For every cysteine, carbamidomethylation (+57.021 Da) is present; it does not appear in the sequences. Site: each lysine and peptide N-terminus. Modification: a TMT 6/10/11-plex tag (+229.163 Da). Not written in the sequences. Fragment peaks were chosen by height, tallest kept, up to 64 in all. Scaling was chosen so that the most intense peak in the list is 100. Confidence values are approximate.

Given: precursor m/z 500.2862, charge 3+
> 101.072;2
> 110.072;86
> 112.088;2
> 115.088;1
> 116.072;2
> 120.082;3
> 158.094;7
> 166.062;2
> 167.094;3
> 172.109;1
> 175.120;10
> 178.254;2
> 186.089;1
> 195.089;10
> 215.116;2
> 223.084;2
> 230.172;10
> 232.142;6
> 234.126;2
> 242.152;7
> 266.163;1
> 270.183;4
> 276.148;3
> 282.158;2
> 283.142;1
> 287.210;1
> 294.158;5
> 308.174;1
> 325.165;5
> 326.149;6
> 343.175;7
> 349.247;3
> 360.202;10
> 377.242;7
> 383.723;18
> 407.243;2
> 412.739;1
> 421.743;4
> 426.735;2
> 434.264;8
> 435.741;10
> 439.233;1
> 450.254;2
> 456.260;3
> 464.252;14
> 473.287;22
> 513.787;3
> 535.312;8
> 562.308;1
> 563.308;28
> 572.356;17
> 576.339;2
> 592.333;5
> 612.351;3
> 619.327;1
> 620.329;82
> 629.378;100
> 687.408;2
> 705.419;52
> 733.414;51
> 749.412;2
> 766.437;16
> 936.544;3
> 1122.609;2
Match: FGEGLHGVIQGR
Match probability: 99%
Mods: only the fixed ones; Molecular formula: C64[13C]4H108N19[15N]O18; Calculated monoisotopic mass: 1497.8255 Da; Mass error: +7.5 ppm; Share of listed intensity explained: 93%; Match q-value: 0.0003; Protein: Glycogen synthase (glgA, B8G1G3); Protein positions: 228-239; Precursor neutral mass: 1497.837 Da; Order not fixed by the main ion series: none
Matched peaks: 101.072 imm Q | 110.072 imm H | 112.088 imm R-NH3 | 120.082 imm F | 158.094 y1-NH3 | 167.094 internal-HG-CO | 175.120 y1 | 186.089 internal-QG | 195.089 internal-HG | 215.116 y2-NH3 | 230.172 cleaved tag | 232.142 y2 | 242.152 internal-IQ | 270.183 internal-GVI | 294.158 internal-HGV | 308.174 internal-GLH | 343.175 y3-NH3 | 349.247 a1 | 360.202 y3 | 377.242 b1 | 383.723 y7²⁺ | 407.243 internal-LHGV | 426.735 b6-H2O²⁺ | 434.264 b2 | 435.741 b6²⁺ | 456.260 y4-NH3 | 464.252 b7²⁺ | 473.287 y4 | 513.787 b8²⁺ | 535.312 a3 | 563.308 b3 | 572.356 y5 | 592.333 a4 | 612.351 y6-NH3 | 620.329 b4 | 629.378 y6 | 705.419 a5 | 733.414 b5 | 749.412 y7-NH3 | 766.437 y7 | 936.544 y9 | 1122.609 y11

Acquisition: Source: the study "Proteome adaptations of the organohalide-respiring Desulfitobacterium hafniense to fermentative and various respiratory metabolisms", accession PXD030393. Derived from Desulfitobacterium hafniense DCB-2. Recorded for this sample: strain: DCB-2; material: cells; extract: OFF-Gel peptide fraction; fraction: 10. The proteins had been digested by trypsin. The spectra come from Orbitrap Fusion Lumos, and fragmentation was by HCD.